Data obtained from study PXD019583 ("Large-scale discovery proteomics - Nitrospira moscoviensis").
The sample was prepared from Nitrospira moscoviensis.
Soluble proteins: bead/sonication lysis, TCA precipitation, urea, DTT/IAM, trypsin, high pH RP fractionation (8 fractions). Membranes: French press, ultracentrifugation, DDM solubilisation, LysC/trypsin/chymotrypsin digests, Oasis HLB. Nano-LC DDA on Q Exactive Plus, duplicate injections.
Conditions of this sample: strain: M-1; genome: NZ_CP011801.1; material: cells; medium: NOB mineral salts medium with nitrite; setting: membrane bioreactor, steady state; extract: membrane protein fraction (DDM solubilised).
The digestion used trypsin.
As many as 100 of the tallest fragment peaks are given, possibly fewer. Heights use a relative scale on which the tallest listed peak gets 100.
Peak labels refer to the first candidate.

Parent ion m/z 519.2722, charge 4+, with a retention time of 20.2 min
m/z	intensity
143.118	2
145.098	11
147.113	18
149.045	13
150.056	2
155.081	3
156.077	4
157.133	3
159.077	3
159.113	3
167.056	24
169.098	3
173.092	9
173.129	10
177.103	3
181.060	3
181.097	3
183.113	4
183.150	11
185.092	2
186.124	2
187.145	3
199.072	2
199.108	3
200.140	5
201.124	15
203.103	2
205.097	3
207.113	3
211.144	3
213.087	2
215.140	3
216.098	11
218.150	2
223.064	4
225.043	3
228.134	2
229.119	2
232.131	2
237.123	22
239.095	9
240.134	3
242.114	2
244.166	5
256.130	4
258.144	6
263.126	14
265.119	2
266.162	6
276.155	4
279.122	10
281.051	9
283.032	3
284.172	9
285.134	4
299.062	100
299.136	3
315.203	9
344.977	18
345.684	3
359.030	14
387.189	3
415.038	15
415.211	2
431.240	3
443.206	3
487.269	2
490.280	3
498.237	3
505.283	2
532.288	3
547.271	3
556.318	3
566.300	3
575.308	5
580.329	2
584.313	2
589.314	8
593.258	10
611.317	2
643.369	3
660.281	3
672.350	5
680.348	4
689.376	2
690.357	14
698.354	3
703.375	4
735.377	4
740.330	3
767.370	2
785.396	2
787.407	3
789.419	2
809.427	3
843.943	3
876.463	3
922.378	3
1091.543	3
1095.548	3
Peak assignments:
y1: 147.113
y2: 284.172
y3: 431.240
y4: 532.288
y5: 589.314
y6: 690.357
y6(2+): 345.684
y7: 789.419
y8: 876.463
y14(2+): 787.407
y15(2+): 843.943
b2: 173.092
y2-18: 266.162
y6-18: 672.350
y13-17(2+): 735.377
b2-18: 155.081
b3-18: 256.130
a2: 145.098
Best candidate: ATTNLSPRDELSVTGTFHK (very high)
Mods: none
Monoisotopic mass: 2073.0491 Da
Precursor error: +5.1 ppm
Intensity explained: 18%
Organism: Nitrospira moscoviensis
Order taken from the database: A1-T2, T3-N4, S6-L11